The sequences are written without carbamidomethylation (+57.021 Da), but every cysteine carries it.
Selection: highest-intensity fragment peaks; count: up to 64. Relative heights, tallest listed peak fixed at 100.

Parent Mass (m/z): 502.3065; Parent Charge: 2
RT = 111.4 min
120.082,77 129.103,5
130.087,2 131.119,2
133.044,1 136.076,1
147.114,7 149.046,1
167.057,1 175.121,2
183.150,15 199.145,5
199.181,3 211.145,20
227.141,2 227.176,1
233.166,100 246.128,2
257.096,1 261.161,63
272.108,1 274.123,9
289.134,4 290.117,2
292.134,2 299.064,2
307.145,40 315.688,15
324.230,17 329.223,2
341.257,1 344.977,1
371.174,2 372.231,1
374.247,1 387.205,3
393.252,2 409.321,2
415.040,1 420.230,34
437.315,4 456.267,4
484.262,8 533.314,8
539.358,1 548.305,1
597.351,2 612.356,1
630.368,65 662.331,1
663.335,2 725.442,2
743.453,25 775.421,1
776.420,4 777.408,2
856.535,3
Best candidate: FLLPILCK [0.99]
Modified residues: only the fixed ones
Calculated monoisotopic mass: 1002.5936 Da
Precursor mass error: +4.8 ppm
Intensity explained: 91%
Bonds covered: 7 of 7
Protein: Gem-associated protein 5 (A0A8R2DLY2)
Protein's organism: Bombyx mori
Residues whose order the peaks leave open: none
Peak identities: imm(F) at 120.082, y1-H2O at 129.103, y1-NH3 at 130.087, imm(C(cam)) at 133.044, y1 at 147.114, LP-CO internal at 183.150, LL-CO internal at 199.181, LP internal at 211.145, LL internal at 227.176, a2 at 233.166, LC-CO internal at 246.128, b2 at 261.161, LC internal at 274.123, y2-H2O at 289.134, y2-NH3 at 290.117, y2 at 307.145, y5(2+) at 315.688, LLP internal at 324.230, y6(2+) at 372.231, b3 at 374.247, ILC internal at 387.205, y3 at 420.230, LLPI internal at 437.315, PILC internal at 484.262, y4 at 533.314, y5 at 630.368, y6 at 743.453, y7 at 856.535

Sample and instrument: The analysed material came from Bombyx mori. Recorded for this sample: material: whole animal; time: egg, freshly laid (white); stage: egg. The peptides come from proteins digested with trypsin. For these measurements the instrument was Orbitrap Exploris 480 and fragmentation was done by HCD.